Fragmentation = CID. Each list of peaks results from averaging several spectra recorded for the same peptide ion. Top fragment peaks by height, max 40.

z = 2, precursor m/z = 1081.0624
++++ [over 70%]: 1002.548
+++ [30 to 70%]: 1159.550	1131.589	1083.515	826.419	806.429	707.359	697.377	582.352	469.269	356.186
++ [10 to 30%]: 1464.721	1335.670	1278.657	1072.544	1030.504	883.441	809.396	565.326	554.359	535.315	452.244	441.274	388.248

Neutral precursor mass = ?
Result 2160.110 Da; calc: (m/z − 1.00728) × 2.

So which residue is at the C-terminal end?
That is lysine (K).

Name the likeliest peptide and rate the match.
AANVLLDEGFEPVVGDFGLAK 0.99

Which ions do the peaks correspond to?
[(356.186, "b4"), (388.248, "y4"), (441.274, "a5"), (452.244, "b5-17"), (469.269, "b5"), (535.315, "y5"), (554.359, "a6"), (565.326, "b6-17"), (582.352, "b6"), (697.377, "b7"), (707.359, "y7"), (806.429, "y8"), (809.396, "b8-17"), (826.419, "b8"), (883.441, "b9"), (1002.548, "y10"), (1030.504, "b10"), (1072.544, "p-17^2"), (1131.589, "y11"), (1159.550, "b11"), (1278.657, "y12"), (1335.670, "y13"), (1464.721, "y14")]